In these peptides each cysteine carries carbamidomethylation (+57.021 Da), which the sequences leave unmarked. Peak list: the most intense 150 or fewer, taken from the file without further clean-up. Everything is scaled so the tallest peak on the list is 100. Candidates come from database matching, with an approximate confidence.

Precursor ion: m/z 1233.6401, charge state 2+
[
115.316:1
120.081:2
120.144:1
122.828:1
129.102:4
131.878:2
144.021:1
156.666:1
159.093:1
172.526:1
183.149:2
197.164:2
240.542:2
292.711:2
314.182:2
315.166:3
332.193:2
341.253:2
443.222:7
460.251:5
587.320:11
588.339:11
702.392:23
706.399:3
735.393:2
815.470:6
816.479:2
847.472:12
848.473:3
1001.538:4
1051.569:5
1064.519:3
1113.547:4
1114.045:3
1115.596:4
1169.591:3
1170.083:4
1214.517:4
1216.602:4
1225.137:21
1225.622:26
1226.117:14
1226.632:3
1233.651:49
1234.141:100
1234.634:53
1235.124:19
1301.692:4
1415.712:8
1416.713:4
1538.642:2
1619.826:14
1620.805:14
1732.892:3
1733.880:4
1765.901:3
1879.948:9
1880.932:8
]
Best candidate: KIVMDFLGFNWNWINKQQGK
Assignment confidence: almost certain, 99%
Elemental formula: C116H172N30O28S | Monoisotopic mass: 2465.2678 Da | Error: -0.9 ppm | Backbone bonds with an ion: 14 of 19 | Protein match: Hypoxia-inducible factor 1-alpha inhibitor (HIF1AN, Q9NWT6)
Assigned peaks: 332.193 (y(3)); 460.251 (y(4)); 588.339 (y(5)); 702.392 (y(6)); 815.470 (y(7)); 1001.538 (y(8)); 1115.596 (y(9)); 1301.692 (y(10)); 1415.712 (y(11)); 1619.826 (y(13)); 1732.892 (y(14)); 1879.948 (y(15)); 1169.591 (y(19)++); 341.253 (b(3)); 587.320 (b(5)); 847.472 (b(7)); 1051.569 (b(9)); 129.102 (y(1)-H2O); 314.182 (y(3)-H2O); 315.166 (y(3)-NH3); 443.222 (y(4)-NH3); 1225.137 (prec-NH3++); 120.081 (imm F); 159.093 (imm W); 816.479 (y(7) M+1); 848.473 (b(7) M+1); 1170.083 (y(19)++ M+1); 1416.713 (y(11) M+1)

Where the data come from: Origin (species): Homo sapiens. The digesting enzyme was trypsin. The fragmentation method was HCD.